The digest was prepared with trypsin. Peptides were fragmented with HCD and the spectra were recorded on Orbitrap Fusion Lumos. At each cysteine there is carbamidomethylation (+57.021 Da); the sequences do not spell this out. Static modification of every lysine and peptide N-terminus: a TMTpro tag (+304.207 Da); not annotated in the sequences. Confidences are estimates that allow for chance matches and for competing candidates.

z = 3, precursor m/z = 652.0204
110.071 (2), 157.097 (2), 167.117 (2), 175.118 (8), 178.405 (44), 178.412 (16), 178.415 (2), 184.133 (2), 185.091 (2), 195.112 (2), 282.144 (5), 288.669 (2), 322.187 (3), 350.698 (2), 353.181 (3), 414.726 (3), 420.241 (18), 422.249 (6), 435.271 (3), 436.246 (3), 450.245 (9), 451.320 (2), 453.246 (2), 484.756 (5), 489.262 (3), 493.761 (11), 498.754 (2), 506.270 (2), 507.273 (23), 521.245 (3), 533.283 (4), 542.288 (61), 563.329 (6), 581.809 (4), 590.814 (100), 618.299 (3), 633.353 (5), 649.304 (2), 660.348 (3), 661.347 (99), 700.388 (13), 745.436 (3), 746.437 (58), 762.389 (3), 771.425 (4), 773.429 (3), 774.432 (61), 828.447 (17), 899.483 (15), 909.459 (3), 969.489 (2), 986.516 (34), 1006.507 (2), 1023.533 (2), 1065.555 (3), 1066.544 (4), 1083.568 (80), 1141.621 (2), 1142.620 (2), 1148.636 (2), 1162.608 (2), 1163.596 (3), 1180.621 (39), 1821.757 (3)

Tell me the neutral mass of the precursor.
A neutral mass of 1953.039 Da follows from (m/z − 1.00728) × 3.

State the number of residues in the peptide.
Its length is 16 residues.

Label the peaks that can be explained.
y1 175.118, y2 322.187, y3 435.271, y4 563.329, y5 700.388, y5^2 350.698, y6 771.425, y7 828.447, y7^2 414.726, y8 899.483, y8^2 450.245, y9 986.516, y9^2 493.761, y10 1083.568, y10^2 542.288, y11 1180.621, y11^2 590.814, b1 420.241, b2 507.273, b4 661.347, b5 774.432, y9-NH3 969.489, y9-H2O^2 484.756, y10-H2O 1065.555, y10-NH3 1066.544, y10-H2O^2 533.283, y11-H2O 1162.608, y11-NH3 1163.596, y11-H2O^2 581.809, b2-H2O 489.262, a4 633.353, a5 746.437, internal SP-CO 157.097, internal PP-CO 167.117, internal SP 185.091, internal PP 195.112, internal PPS 282.144, internal PPSA 353.181, internal PSAGAH 521.245, imm(H) 110.071

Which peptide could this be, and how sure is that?
DSPGIPPSAGAHQLFR (prob. 0.99)

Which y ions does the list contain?
y1, y2, y3, y4, y5, y6, y7, y8, y9, y10 and y11.